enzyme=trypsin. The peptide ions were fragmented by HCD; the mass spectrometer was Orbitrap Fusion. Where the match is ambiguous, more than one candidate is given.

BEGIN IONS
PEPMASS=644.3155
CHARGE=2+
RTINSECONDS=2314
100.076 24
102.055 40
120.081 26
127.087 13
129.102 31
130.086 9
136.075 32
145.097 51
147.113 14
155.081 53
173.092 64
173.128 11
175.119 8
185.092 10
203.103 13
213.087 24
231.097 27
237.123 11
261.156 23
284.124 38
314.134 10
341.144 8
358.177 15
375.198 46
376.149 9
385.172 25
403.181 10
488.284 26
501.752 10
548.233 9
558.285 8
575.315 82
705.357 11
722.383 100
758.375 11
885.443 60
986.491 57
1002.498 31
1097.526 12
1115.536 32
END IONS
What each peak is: 102.055 is imm(E) | 120.081 is imm(F) | 129.102 is y_1-H2O | 130.086 is y_1-NH3 | 136.075 is imm(Y) | 145.097 is a_2 | 147.113 is y_1 | 155.081 is b_2-H2O | 173.092 is b_2 | 203.103 is int TE-CO | 213.087 is int TE-H2O | 231.097 is int TE | 261.156 is y_2 | 284.124 is b_3-H2O | 358.177 is y_3-NH3 | 375.198 is y_3 | 385.172 is b_4-H2O | 403.181 is b_4 | 488.284 is y_4 | 548.233 is b_5-H2O | 558.285 is y_5-NH3 | 575.315 is y_5 | 705.357 is y_6-NH3 | 722.383 is y_6 | 885.443 is y_7 | 986.491 is y_8 | 1097.526 is y_9-H2O | 1115.536 is y_9
Peptide call: ATETYFSLNNK
Probability correct: 99%
Modifications: none
Formula: C57H86N14O20
Theoretical neutral mass: 1286.6143 Da
Precursor mass error: +1.7 ppm
Intensity explained: 86%
Bond coverage: 9 of 10
Neutral mass: 1286.616 Da
Order not fixed by the main ion series: A1-T2